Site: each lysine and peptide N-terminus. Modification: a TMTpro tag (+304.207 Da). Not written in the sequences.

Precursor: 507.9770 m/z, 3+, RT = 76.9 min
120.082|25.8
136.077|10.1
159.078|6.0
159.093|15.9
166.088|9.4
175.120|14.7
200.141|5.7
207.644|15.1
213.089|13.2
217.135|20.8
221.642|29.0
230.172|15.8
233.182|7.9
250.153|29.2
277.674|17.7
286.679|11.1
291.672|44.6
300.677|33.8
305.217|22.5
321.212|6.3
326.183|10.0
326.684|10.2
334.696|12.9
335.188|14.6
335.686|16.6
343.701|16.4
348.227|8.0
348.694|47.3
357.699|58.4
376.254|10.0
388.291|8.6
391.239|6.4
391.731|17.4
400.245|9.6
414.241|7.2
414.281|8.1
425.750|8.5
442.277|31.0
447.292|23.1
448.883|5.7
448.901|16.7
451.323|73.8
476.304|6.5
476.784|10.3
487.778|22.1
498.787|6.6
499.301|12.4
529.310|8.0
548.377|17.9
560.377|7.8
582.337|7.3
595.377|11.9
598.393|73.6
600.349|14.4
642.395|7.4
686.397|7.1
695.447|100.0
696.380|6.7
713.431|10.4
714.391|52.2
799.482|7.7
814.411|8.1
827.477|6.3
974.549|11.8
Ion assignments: 451.323 y1 +K, 548.377 y2 +P, 695.447 y3 +F, 348.227 y3^2, 442.277 b1 +H, 221.642 b1^2, 827.477 b5, 414.241 b5^2, 974.549 b6 +F, 487.778 b6^2, 414.281 a1, 799.482 a5, 120.082 imm. F, 305.217 tag ion
Proposed sequence: HNTAVFPK
How sure: high, 85%
Mods: only the fixed ones | Molecular formula: C58[13C]14H114N14[15N]4O17 | Bonds covered: 4 of 7 | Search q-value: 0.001 | Source protein: Predicted gene 8113 (Gm8113, E0CXS8) | Organism: Mus musculus | Order taken from the database: N2-V5

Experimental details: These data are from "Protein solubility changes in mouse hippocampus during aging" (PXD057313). The sample derives from Mus musculus. Recorded for this sample: run type: fraction series; material: hippocampus; fraction: 7. The peptides come from proteins digested with trypsin. Data were collected with HCD fragmentation on Orbitrap Exploris 480.